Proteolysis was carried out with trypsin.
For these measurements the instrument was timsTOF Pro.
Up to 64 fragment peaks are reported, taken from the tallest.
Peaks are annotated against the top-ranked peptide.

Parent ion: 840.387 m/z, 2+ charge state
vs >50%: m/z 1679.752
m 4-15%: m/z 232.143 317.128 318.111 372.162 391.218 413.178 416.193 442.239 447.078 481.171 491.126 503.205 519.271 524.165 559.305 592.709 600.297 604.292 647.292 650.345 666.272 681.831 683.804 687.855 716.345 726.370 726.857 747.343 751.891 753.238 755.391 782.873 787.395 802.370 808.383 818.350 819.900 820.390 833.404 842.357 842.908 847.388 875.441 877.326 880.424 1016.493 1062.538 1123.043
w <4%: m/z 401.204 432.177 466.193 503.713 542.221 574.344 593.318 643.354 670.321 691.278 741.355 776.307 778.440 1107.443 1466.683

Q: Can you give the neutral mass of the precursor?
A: The neutral mass is 1678.759 Da, from (m/z − 1.00728) × 2.

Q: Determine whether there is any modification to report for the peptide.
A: No modifications to list.

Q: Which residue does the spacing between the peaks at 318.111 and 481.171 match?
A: The difference is 163.060, which corresponds to tyrosine (Y), residue mass 163.063.

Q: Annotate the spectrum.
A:
232.143 → y2 +GR
1062.538 → y10
600.297 → y11^2 +H
681.831 → y12^2 +Y
747.343 → y13^2 +M
782.873 → y14^2 +A
318.111 → b3 +DAM
481.171 → b4 +Y
1107.443 → b10
442.239 → y4-H2O
1679.752 → precursor

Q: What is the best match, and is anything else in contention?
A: DAMYHAMTGELIDGR (confidence 90%)

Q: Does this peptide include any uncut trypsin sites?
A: No missed sites.

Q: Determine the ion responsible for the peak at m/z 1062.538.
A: The peak at m/z 1062.538 is the ion y10, which here means the last 10 residues (AMTGELIDGR), charge 1+.

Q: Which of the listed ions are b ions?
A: b3, b4 and b10.

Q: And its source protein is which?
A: Trans-feruloyl-CoA hydratase (CCNA_02484, A0A0H3C972), residues 162 to 176.